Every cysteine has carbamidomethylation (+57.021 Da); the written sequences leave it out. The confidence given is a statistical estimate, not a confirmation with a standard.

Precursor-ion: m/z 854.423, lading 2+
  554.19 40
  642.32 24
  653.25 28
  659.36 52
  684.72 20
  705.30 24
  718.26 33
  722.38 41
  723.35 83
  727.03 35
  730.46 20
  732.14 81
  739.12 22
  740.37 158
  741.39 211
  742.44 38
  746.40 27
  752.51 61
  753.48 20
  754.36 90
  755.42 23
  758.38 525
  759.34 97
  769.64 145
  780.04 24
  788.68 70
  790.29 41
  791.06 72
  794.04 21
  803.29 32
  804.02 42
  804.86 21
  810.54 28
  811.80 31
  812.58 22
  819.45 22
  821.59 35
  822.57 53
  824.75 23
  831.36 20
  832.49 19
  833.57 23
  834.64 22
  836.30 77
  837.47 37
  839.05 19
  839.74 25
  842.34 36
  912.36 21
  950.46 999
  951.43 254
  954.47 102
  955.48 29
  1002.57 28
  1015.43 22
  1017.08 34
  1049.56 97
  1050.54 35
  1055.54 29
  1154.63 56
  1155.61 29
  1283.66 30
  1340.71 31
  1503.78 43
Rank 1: TGSLNWVPVTVEGYW (99%)
Modifications: none
Theoretical neutral mass: 1706.8304 Da
Cleavages seen: 8 of 14
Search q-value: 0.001
Measured neutral mass: 1706.831 Da
Residues whose order the peaks leave open: T1-W6, P8-V9
Peak annotations:
  554.19 40 (y(4))
  642.32 24 (b(6)-NH3)
  653.25 28 (y(5))
  659.36 52 (b(6))
  684.72 20 (unassigned)
  705.30 24 (unassigned)
  718.26 33 (unassigned)
  722.38 41 (unassigned)
  723.35 83 (unassigned)
  727.03 35 (unassigned)
  730.46 20 (unassigned)
  732.14 81 (unassigned)
  739.12 22 (unassigned)
  740.37 158 (b(7)-H2O)
  741.39 211 (b(7)-NH3)
  742.44 38 (b(7)-NH3 iso1)
  746.40 27 (unassigned)
  752.51 61 (unassigned)
  753.48 20 (unassigned)
  754.36 90 (y(6))
  755.42 23 (y(6) iso1)
  758.38 525 (b(7))
  759.34 97 (b(7) iso1)
  769.64 145 (unassigned)
  780.04 24 (unassigned)
  788.68 70 (unassigned)
  790.29 41 (unassigned)
  791.06 72 (unassigned)
  794.04 21 (unassigned)
  803.29 32 (unassigned)
  804.02 42 (unassigned)
  804.86 21 (unassigned)
  810.54 28 (unassigned)
  811.80 31 (unassigned)
  812.58 22 (unassigned)
  819.45 22 (unassigned)
  821.59 35 (unassigned)
  822.57 53 (unassigned)
  824.75 23 (unassigned)
  831.36 20 (unassigned)
  832.49 19 (unassigned)
  833.57 23 (unassigned)
  834.64 22 (unassigned)
  836.30 77 (unassigned)
  837.47 37 (unassigned)
  839.05 19 (unassigned)
  839.74 25 (unassigned)
  842.34 36 (unassigned)
  912.36 21 (unassigned)
  950.46 999 (y(8))
  951.43 254 (y(8) iso1)
  954.47 102 (b(9))
  955.48 29 (b(9) iso1)
  1002.57 28 (unassigned)
  1015.43 22 (unassigned)
  1017.08 34 (unassigned)
  1049.56 97 (y(9))
  1050.54 35 (y(9) iso1)
  1055.54 29 (b(10))
  1154.63 56 (b(11))
  1155.61 29 (b(11) iso1)
  1283.66 30 (b(12))
  1340.71 31 (b(13))
  1503.78 43 (b(14))

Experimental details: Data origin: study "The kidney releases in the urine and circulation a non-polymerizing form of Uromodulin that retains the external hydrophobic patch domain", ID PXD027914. Derived from Homo sapiens. Sample details: method: Orbitrap Fusion Lumos, chymotrypsin digest, CID. Protease for the digest: chymotrypsin. Which fragmentation method? CID. The fragment scans are low resolution (about ±0.5 m/z).